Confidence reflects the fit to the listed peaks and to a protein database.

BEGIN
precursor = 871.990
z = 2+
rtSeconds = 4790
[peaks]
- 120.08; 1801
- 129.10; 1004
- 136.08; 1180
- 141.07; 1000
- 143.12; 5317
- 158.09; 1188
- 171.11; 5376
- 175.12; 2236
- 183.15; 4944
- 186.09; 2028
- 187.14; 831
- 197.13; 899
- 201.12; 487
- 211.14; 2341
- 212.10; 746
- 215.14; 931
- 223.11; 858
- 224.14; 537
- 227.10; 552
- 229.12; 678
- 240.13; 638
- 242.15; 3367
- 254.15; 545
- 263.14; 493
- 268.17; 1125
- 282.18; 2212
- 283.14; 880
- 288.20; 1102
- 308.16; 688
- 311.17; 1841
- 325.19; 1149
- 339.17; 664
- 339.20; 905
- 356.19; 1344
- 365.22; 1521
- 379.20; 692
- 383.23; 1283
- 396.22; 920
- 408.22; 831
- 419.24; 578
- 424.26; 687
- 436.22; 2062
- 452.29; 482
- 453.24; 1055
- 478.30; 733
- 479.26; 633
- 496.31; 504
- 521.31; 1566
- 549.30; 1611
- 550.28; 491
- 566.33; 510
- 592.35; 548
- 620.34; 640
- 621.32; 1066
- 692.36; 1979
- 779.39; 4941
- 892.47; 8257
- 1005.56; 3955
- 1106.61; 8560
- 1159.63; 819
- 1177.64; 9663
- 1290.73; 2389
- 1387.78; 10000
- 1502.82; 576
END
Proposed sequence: GIANPIATILSAAMMLR (0.99)
Calculated mass: 1741.9583 Da
Neutral mass: 1741.965 Da
What each peak is:
| m/z | ion |
|---|---|
| 143.12 | a2 |
| 158.09 | y1-NH3 |
| 171.11 | b2 |
| 175.12 | y1 |
| 183.15 | int. PI-CO |
| 186.09 | int. AN |
| 187.14 | int. TI-CO |
| 197.13 | int. TI-H2O |
| 201.12 | int. LS |
| 211.14 | int. PI |
| 212.10 | int. NP |
| 215.14 | int. TI |
| 224.14 | b3-H2O |
| 242.15 | b3 |
| 282.18 | int. PIA |
| 283.14 | int. ANP |
| 288.20 | y2 |
| 325.19 | int. NPI |
| 339.17 | b4-NH3 |
| 356.19 | b4 |
| 383.23 | int. PIAT |
| 396.22 | int. IANP |
| 419.24 | y3 |
| 436.22 | b5-NH3 |
| 453.24 | b5 |
| 496.31 | int. PIATI |
| 549.30 | b6-NH3 |
| 550.28 | y4 |
| 566.33 | b6 |
| 620.34 | b7-NH3 |
| 621.32 | y5 |
| 692.36 | y6 |
| 779.39 | y7 |
| 892.47 | y8 |
| 1005.56 | y9 |
| 1106.61 | y10 |
| 1159.63 | y11-H2O |
| 1177.64 | y11 |
| 1290.73 | y12 |
| 1387.78 | y13 |

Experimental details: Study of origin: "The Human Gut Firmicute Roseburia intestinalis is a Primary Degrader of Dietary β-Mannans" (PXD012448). Sample organism: Roseburia intestinalis L1-82. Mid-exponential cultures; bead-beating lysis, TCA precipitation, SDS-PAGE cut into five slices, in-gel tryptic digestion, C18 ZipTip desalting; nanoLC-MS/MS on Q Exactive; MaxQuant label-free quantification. Conditions of this sample: strain: L1-82; genome: PRJNA30005; medium: YCFA with 0.5% glucose; time: mid-exponential phase. Digest: trypsin. Instrument and fragmentation method: Q Exactive, HCD.